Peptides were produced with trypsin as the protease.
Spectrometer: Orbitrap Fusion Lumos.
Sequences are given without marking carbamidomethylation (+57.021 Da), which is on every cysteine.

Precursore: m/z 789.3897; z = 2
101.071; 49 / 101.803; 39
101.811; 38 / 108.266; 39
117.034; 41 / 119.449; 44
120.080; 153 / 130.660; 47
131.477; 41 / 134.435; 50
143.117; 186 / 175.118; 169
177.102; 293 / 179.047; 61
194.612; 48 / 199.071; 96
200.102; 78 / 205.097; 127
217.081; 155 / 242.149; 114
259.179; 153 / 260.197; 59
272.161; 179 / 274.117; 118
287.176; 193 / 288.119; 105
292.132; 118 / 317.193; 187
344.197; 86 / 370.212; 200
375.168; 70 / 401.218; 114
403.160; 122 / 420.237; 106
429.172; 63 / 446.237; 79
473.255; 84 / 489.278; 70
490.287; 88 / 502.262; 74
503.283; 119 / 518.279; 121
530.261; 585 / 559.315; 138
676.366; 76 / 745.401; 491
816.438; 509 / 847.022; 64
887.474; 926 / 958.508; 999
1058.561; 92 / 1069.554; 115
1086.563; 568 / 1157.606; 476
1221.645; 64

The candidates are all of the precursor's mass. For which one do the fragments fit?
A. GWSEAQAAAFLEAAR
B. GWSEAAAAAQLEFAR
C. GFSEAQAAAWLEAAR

Selected: C, GFSEAQAAAWLEAAR. Number of matched b and y ions: 4 for A, 1 for B and 12 for C.

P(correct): 99%
Ions assigned: imm Q 101.07; imm F 120.08; y1+ 175.12; a2+ 177.10; internal SE-H2O 199.07; internal AQ 200.10; b2+ 205.10; internal SE 217.08; b3-H2O+ 274.12; internal SEA 288.12; b3+ 292.13; y3+ 317.19; b4-H2O+ 403.16; y4+ 446.24; y5+ 559.32; y6+ 745.40; y7+ 816.44; y8+ 887.47; y9+ 958.51; y10-NH3+ 1069.55; y10+ 1086.56; y11+ 1157.61